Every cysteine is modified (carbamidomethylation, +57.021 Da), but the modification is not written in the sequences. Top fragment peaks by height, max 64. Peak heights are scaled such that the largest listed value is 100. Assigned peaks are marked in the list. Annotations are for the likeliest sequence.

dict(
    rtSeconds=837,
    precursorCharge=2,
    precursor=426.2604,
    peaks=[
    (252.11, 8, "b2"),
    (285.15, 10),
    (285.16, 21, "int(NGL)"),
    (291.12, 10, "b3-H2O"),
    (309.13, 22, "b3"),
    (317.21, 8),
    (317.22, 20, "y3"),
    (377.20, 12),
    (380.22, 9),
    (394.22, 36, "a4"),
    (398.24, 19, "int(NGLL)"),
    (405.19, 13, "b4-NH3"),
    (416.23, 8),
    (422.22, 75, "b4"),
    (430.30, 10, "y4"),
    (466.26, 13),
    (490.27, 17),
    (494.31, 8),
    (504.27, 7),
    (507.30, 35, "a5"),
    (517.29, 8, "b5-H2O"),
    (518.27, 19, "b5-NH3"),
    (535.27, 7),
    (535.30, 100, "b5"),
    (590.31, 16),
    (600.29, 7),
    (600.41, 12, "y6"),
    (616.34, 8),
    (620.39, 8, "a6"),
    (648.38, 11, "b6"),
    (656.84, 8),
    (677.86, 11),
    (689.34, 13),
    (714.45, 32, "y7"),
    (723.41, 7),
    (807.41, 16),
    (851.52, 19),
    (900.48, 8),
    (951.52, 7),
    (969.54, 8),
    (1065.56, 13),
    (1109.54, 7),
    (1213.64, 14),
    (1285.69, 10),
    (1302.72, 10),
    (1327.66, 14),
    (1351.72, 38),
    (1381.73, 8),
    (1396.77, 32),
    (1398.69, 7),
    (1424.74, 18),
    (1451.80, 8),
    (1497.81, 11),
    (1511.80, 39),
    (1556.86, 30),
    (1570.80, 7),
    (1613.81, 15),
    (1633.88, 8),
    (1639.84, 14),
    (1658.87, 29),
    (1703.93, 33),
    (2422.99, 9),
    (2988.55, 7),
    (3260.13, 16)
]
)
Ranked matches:
1. HNGLLIGK | 0.50
2. HNGLLLGK | 0.50
I/L variants: identical fragment masses.

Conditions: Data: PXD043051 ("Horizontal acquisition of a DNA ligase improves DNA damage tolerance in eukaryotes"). Sample source (organism): Adineta vaga. Sample conditions: material: whole animal soluble protein extract. Digestion of the proteins employed trypsin. Note that the instrument was timsTOF Pro.